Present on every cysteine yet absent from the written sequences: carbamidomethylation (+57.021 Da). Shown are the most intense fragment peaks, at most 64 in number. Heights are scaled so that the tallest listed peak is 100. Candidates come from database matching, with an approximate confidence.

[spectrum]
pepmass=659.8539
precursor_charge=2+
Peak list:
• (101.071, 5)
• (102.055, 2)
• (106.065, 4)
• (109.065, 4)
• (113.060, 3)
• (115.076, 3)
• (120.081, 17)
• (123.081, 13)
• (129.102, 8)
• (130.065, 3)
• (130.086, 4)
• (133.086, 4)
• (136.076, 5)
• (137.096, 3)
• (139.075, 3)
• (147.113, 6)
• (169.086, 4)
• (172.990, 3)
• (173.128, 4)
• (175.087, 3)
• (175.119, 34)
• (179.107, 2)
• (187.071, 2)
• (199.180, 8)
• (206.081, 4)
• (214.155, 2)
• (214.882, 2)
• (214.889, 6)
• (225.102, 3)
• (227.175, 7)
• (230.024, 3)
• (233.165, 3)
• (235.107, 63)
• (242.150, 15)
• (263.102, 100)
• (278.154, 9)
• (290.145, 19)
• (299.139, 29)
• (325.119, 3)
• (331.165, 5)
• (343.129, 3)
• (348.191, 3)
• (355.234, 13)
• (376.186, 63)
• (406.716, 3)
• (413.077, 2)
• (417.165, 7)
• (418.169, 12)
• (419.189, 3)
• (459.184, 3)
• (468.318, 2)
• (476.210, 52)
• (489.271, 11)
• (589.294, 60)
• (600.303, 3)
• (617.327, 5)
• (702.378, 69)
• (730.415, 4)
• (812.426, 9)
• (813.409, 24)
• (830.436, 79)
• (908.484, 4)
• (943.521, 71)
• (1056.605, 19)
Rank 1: DFLLQILGEDR
Chance of being right: 99%
Runners-up: none in contention
Modifications: none | Formula: C59H95N15O19 | Calculated monoisotopic mass: 1317.6929 Da | Intensity explained: 82% | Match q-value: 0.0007 | Neutral mass: 1317.693 Da
Annotated peaks:
Q immonium: 101.07
E immonium: 102.06
F immonium: 120.08
y1: 175.12
int(GE): 187.07
int(LL-CO): 199.18
int(LQ-CO): 214.16
int(LL): 227.18
a2: 235.11
int(LQ): 242.15
b2: 263.10
y2: 290.15
a3: 348.19
int(LLQ): 355.23
b3: 376.19
y7-H2O++: 406.72
y3: 419.19
y4-NH3: 459.18
int(LLQI): 468.32
y4: 476.21
b4: 489.27
y5: 589.29
b5-NH3: 600.30
b5: 617.33
y6: 702.38
b6: 730.42
y7-H2O: 812.43
y7-NH3: 813.41
y7: 830.44
y8: 943.52
y9: 1056.61

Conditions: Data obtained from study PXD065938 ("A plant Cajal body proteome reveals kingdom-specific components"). Source species: Nicotiana benthamiana. Sample conditions: material: leaf; extract: streptavidin-enriched biotinylated proteins; treatment: biotin labelling; method: Q Exactive HF, top7; pooled peak list. The enzyme used for digestion was trypsin. Fragment m/z values are singly charged equivalents where a charge could be assigned, and as recorded otherwise.